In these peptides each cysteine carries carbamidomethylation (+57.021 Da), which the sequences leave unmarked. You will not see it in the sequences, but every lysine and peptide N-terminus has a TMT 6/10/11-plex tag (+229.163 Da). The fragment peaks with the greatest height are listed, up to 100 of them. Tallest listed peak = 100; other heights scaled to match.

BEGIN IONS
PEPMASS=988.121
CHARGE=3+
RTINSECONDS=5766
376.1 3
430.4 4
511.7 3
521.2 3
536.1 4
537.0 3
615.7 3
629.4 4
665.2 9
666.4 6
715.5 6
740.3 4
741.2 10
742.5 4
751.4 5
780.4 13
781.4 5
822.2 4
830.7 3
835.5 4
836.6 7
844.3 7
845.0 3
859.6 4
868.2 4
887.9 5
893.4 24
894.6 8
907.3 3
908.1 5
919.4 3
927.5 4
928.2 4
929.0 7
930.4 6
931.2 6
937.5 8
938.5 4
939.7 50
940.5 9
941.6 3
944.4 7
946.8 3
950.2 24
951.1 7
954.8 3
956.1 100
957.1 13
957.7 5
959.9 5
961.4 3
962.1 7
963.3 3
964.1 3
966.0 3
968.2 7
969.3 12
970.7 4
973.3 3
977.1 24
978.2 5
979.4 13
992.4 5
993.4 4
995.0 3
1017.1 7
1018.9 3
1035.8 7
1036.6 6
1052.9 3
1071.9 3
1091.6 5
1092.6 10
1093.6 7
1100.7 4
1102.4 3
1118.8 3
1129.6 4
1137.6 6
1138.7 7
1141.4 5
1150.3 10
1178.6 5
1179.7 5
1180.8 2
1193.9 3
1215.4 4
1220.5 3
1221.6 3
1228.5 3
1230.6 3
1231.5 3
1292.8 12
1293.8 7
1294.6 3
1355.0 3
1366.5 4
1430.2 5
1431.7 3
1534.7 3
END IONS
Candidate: ESNS[Phospho]NQCVYAAHNSVVIDECK, 0.50; ES[Phospho]NSNQCVYAAHNSVVIDECK, 0.45
The fragments leave the site open.
Precursor neutral mass: 2961.341 Da
Ion assignments under the best match: 665.2 is y3; 780.4 is y4; 893.4 is y5; 992.4 is y6; 1091.6 is y7; 1178.6 is y8; 1292.8 is y9; 969.3 is b6; 1228.5 is b8; 629.4 is b4-H3PO4; 977.1 is b15-H2O++; 1100.7 is b18-H3PO4++; 781.4 is y4 iso1; 894.6 is y5 iso1; 993.4 is y6 iso1; 1293.8 is y9 iso1

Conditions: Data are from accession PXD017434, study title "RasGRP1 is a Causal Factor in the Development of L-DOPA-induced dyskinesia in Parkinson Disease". The analysed material came from Mus musculus. Conditions of this sample: material: striatum; treatment: L-DOPA; extract: phosphopeptide enrichment (Fe-NTA). The proteins were cleaved with trypsin. Tandem mass spectra were obtained on Orbitrap Fusion by means of CID fragmentation. The fragment scans are low resolution (about ±0.5 m/z).